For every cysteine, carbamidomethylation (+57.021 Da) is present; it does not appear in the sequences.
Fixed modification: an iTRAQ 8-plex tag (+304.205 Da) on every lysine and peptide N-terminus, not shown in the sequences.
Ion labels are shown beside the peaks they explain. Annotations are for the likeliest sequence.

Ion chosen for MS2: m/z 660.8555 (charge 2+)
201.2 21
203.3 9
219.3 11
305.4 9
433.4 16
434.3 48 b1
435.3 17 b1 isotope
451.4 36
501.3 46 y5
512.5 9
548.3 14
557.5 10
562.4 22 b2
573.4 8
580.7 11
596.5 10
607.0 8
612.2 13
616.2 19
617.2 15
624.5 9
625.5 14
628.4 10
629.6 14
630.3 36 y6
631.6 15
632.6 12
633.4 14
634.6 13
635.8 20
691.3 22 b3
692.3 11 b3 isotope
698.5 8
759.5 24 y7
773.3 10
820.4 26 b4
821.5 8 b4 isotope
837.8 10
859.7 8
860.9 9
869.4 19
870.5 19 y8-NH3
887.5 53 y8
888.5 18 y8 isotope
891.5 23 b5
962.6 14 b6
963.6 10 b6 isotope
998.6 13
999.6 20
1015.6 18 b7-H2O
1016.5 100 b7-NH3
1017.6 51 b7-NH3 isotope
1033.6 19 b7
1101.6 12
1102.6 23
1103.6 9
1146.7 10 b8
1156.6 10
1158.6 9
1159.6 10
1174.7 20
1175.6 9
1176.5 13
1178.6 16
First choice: EQEEAAALR (0.99)
Molecular formula: C48[13C]7H93N16[15N]O20 | Monoisotopic mass: 1319.6988 Da | Precursor mass error: -1.8 ppm | Bonds covered: 8 of 8 | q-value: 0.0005 | Source protein: Exocyst complex component 8 (Exoc8, O54924) | Measured neutral mass: 1319.696 Da | Order not fixed by the main ion series: none

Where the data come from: Source species: Rattus rattus. Recorded for this sample: material: INS-1E insulinoma cells; strain: INS-1E. Peptides were generated by digestion with trypsin. Peptides were fragmented with CID and the spectra were recorded on LTQ Orbitrap Velos. Fragment masses are of low resolution, good to about 0.5 m/z.